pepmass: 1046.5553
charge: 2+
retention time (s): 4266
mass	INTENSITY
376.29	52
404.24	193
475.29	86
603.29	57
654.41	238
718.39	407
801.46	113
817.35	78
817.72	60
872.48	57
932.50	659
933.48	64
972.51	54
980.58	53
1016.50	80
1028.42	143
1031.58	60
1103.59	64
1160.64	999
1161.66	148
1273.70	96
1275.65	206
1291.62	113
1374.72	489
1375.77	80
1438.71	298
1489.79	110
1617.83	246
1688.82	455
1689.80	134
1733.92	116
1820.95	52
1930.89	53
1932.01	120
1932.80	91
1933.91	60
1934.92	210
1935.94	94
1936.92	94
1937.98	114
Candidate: (tmtpro)-VAGADVDGSGSAFPVVSPR
Match probability: 99%
Modifications: a TMTpro tag on the N-terminus
Precursor mass error: +1.9 ppm
Bonds covered: 13 of 18
Source protein: Aldehyde dehydrogenase (KY5_2591, A0A291Q7D2)
Position in protein: 32-50
Species: Streptomyces formicae
Matched peaks: 376.29 -> a1 | 404.24 -> b1 | 475.29 -> b2 | 603.29 -> b4 | 654.41 -> y6 | 718.39 -> b5 | 801.46 -> y7 | 817.35 -> b6 | 872.48 -> y8 | 932.50 -> b7 | 933.48 -> b7 M+1 | 972.51 -> b8-NH3 | 1016.50 -> y10 | 1103.59 -> y11 | 1160.64 -> y12 | 1161.66 -> y12 M+1 | 1273.70 -> b12-H2O | 1275.65 -> y13 | 1291.62 -> b12 | 1374.72 -> y14 | 1375.77 -> y14 M+1 | 1438.71 -> b13 | 1489.79 -> y15 | 1617.83 -> y17 | 1688.82 -> y18 | 1689.80 -> y18 M+1 | 1733.92 -> b16 | 1820.95 -> b17

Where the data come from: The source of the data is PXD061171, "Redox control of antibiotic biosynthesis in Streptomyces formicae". This sample is of Streptomyces formicae origin. Experimental condition: material: whole-cell biomass; medium: SFM agar; time: 5 days growth. The sample was digested using trypsin. Spectra from Orbitrap Eclipse, fragmentation method CID. Fragment tolerance: 0.5 m/z.